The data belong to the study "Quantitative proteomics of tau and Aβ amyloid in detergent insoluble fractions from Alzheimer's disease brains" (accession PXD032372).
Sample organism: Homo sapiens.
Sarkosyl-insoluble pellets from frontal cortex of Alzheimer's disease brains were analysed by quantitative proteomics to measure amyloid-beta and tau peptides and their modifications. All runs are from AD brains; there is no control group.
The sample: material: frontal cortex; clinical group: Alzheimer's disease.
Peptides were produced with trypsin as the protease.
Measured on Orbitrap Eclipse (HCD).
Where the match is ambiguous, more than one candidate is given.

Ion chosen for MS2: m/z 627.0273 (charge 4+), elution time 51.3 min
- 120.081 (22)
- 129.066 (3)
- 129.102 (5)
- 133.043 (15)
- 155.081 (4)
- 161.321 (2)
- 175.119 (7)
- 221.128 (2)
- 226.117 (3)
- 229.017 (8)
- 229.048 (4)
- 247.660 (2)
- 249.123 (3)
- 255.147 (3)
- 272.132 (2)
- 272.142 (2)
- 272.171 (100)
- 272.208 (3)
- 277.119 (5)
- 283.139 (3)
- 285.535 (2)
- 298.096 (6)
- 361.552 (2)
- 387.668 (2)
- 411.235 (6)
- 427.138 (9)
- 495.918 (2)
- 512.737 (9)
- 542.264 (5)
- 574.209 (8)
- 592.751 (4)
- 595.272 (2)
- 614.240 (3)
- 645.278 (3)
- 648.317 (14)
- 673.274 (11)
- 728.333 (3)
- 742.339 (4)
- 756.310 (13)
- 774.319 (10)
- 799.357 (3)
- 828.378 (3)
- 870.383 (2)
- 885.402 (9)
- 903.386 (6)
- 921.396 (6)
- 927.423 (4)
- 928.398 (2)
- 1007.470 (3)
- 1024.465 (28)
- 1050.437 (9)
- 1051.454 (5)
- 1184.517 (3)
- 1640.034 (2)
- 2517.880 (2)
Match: C[Carbamidomethyl]HEFVTFEC[Carbamidomethyl]PGAGKGPQTDDPR [0.99]
Elemental formula: C106H157N31O36S2
Share of listed intensity explained: 73%
Bond coverage: 12 of 21
Protein: Protein kinase C gamma type (PRKCG, P05129)
Protein positions: 77-98
Species: Homo sapiens
Residues the ladder does not order: C1-H2, P10-K14, P16-D20
Assignments: 120.081 -> imm F, 129.066 -> GA internal, 133.043 -> a1, 155.081 -> PG internal, 175.119 -> y1, 221.128 -> TF-CO internal, 226.117 -> PQ internal, 249.123 -> TF internal, 255.147 -> y2-NH3, 272.171 -> y2, 277.119 -> EF internal, 283.139 -> GPQ internal, 298.096 -> b2, 387.668 -> b6^2+, 411.235 -> KGPQ internal, 427.138 -> b3, 574.209 -> b4, 645.278 -> a5, 648.317 -> y13^2+, 673.274 -> b5, 728.333 -> y14^2+, 756.310 -> b6-H2O, 774.319 -> b6, 828.378 -> y7, 885.402 -> y8, 903.386 -> b7-H2O, 921.396 -> b7, 1050.437 -> b8, 1051.454 -> b19-NH3^2+